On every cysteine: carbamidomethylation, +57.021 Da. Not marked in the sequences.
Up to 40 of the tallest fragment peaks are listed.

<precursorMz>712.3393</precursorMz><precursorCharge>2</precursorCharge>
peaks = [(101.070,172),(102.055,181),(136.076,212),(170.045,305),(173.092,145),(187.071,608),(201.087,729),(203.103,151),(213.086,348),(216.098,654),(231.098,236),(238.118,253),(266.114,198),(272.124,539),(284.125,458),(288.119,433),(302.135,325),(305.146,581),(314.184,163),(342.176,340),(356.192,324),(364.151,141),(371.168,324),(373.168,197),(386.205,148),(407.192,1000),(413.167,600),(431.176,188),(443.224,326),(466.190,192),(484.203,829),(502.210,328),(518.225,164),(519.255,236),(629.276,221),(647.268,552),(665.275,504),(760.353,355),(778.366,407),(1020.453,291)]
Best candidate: ETAEAYLGGQVTNA
Confidence: near certain, 99%
Elemental formula: C60H94N16O24; Matched intensity: 77%; Bond coverage: 8 of 13; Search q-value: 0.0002; Species: Sordaria macrospora; Observed mass: 1422.664 Da; Order taken from the database: E1-T2, G8-Q10, T12-A14
Fragment ions: b5-H2O at 484.203; int(AE) at 201.087; int(TN) at 216.098; y2-NH3 at 187.071; b4-H2O at 413.167; y3 at 305.146; b6-H2O at 647.268; int(AEA) at 272.124; b6 at 665.275; b3-H2O at 284.125; y3-NH3 at 288.119; b7 at 778.366; b7-H2O at 760.353; b2-H2O at 213.086; int(GGQV) at 342.176; b5 at 502.210; int(QVTN) at 443.224; b3 at 302.135; int(LGGQ) at 356.192; b10 at 1020.453; b2 at 231.098; imm Y at 136.076; b4 at 431.176; a1 at 102.055; imm Q at 101.070; a2 at 203.103; y4-H2O at 386.205; int(TA) at 173.092; int(EAY) at 364.151

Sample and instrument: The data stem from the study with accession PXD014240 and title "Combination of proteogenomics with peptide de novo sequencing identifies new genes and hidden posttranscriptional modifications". This sample is of Sordaria macrospora origin. Recorded for this sample: strain: R19027 (wild type); genotype: wild type; genome: PRJNA391581; material: mycelium; time: 7 days; medium: BMM liquid medium; method: trypsin digestion, pH 8. For digestion, trypsin was used.